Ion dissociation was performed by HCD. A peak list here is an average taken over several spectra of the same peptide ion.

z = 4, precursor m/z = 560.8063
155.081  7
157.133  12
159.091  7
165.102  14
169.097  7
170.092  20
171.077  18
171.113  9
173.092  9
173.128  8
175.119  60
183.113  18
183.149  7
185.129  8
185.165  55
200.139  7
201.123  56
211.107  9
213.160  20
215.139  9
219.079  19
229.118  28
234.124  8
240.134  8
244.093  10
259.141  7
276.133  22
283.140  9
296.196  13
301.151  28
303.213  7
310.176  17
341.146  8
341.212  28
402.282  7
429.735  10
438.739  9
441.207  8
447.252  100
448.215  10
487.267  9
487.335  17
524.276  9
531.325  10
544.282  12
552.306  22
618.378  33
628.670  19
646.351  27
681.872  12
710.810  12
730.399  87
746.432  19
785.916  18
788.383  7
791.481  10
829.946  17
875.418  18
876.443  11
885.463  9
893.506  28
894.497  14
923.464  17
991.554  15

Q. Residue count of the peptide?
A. A total of 21 residues.

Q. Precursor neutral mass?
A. Result 2239.196 Da; calc: (m/z − 1.00728) × 4.

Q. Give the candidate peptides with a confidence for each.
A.
1. VLSGPQAQPAGDKAEFIEKVR - 0.99

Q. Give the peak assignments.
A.
- y_1, 175.12
- y_3, 402.28
- y_4, 531.33
- y_6, 791.48
- y_8, 991.55
- y_11^2, 646.35
- y_12^2, 681.87
- y_13^2, 730.40
- y_13^3, 487.27
- y_15^2, 829.95
- y_17^3, 628.67
- b_2, 213.16
- y_14-17^2, 785.92
- y_16-17^2, 885.46
- a_2, 185.17
- internal AGD, 244.09
- internal GPQ, 283.14
- internal GDK, 301.15
- internal PAGD, 341.15

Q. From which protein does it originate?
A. 6-phosphogluconate dehydrogenase, decarboxylating (gnd, P00350), residues 302 to 322.

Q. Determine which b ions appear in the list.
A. b2.

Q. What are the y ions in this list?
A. y1, y3, y4, y6, y8, y11, y12, y13, y15 and y17.